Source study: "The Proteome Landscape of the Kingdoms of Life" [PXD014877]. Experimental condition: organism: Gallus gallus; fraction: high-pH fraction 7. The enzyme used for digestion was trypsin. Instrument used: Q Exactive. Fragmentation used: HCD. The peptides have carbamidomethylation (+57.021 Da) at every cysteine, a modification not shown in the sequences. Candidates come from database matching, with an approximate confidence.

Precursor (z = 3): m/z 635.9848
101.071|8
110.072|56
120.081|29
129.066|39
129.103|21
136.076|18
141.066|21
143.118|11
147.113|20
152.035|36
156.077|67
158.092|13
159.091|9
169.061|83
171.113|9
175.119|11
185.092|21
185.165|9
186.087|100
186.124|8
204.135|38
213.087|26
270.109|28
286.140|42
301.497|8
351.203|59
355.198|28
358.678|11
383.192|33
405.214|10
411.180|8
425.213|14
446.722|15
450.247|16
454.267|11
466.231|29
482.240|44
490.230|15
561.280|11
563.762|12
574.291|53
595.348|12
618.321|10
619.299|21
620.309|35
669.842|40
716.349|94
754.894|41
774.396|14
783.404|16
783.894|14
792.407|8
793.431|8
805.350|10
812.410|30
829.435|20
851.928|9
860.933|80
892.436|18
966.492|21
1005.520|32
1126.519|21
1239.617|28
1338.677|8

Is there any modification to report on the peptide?
No modifications to list.

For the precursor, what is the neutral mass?
With 1.00728 as the proton mass, (m/z − 1.00728) × 3 = 1904.933 Da.

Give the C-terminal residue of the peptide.
It is histidine (H).

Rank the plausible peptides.
GQPDGLVLCHLPHGPTAH, 99%

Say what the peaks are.
156.077 y1 | 425.213 y4 | 482.240 y5 | 619.299 y6 | 716.349 y7 | 358.678 y7(2+) | 829.435 y8 | 966.492 y9 | 1126.519 y10 | 563.762 y10(2+) | 1239.617 y11 | 620.309 y11(2+) | 1338.677 y12 | 669.842 y12(2+) | 754.894 y14(2+) | 812.410 y15(2+) | 860.933 y16(2+) | 574.291 y16(3+) | 186.087 b2 | 851.928 y16-18(2+) | 169.061 b2-17 | 158.092 a2 | 143.118 int GL-28 | 171.113 int GL | 185.092 int PD-28 | 213.087 int PD | 270.109 int PDG | 286.140 int DGL | 383.192 int PDGL | 411.180 int LCH | 561.280 int PHGPTA | 595.348 int PDGLVL | 101.071 immonium Q | 110.072 immonium H